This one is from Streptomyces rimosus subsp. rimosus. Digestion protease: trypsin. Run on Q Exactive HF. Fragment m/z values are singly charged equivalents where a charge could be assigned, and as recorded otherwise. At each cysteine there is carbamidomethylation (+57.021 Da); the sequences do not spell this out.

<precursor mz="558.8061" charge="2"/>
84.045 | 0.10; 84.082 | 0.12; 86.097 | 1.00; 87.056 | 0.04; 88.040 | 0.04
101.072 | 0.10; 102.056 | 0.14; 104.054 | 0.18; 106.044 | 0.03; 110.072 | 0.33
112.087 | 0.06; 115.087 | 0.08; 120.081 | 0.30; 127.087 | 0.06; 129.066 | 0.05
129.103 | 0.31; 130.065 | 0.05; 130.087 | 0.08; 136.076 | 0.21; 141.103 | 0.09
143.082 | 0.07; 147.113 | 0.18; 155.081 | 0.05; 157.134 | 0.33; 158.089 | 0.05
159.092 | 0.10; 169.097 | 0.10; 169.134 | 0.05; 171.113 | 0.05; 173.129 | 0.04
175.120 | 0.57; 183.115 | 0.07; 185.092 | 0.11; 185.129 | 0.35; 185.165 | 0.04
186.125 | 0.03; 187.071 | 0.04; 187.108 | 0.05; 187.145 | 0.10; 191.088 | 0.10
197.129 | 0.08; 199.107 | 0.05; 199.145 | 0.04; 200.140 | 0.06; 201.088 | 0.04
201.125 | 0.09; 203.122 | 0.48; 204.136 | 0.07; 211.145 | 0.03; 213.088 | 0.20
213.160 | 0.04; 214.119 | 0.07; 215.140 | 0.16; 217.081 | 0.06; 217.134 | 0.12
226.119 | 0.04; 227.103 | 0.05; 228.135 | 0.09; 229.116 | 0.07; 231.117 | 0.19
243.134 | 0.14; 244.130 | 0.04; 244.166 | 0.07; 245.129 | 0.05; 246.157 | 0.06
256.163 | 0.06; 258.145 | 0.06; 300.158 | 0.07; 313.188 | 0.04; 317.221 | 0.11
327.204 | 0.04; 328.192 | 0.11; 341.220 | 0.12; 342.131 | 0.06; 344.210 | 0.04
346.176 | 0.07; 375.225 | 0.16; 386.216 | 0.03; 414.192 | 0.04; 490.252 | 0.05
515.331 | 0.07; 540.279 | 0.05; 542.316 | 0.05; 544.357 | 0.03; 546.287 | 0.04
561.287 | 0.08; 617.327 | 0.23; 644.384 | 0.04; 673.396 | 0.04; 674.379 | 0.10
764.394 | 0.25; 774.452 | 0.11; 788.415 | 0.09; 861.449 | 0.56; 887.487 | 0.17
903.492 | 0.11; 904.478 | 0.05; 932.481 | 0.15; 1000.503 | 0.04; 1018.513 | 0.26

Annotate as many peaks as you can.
[(86.097, "immonium L/I"), (175.120, "y1"), (861.449, "y7"), (185.129, "b2"), (157.134, "a2"), (120.081, "immonium F"), (764.394, "y6"), (617.327, "y5"), (932.481, "y8"), (102.056, "immonium E"), (84.045, "immonium E-18"), (300.158, "y5-18^2+"), (256.163, "b3"), (112.087, "immonium R-17"), (158.089, "y1-17"), (546.287, "y4")]

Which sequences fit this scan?
AIAPFAELER (99%)